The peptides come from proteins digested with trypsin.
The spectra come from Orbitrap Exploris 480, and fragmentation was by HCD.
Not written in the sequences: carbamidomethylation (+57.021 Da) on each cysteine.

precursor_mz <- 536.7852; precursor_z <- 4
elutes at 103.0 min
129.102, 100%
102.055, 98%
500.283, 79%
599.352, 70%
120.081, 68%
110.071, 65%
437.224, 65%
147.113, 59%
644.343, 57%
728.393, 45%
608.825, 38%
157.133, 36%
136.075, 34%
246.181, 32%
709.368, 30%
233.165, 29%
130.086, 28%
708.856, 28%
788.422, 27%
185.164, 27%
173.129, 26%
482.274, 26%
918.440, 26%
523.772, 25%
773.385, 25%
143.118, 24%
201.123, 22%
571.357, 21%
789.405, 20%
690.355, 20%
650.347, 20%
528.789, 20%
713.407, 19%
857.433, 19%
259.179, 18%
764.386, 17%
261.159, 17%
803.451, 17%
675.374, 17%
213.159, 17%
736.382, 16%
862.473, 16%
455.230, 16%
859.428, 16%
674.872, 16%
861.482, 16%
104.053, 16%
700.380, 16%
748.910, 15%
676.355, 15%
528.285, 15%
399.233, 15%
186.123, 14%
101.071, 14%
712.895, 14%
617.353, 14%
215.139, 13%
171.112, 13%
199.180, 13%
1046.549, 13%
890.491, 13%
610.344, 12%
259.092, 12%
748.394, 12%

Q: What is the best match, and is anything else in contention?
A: RLETVEEAGIKEGDEIEVK - 0.90

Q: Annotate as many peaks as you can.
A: y1 = 147.113, y2 = 246.181, y5 = 617.353, y7 = 789.405, y8 = 918.440, y9 2+ = 523.772, y11 2+ = 608.825, y12 2+ = 644.343, y14 2+ = 773.385, y16 4+ = 437.224, b3 = 399.233, b4 = 500.283, b5 = 599.352, b6 = 728.393, b7 = 857.433, b14 2+ = 764.386, y1-H2O = 129.102, y1-NH3 = 130.086, b4-H2O = 482.274, a5 = 571.357, imm(E) = 102.055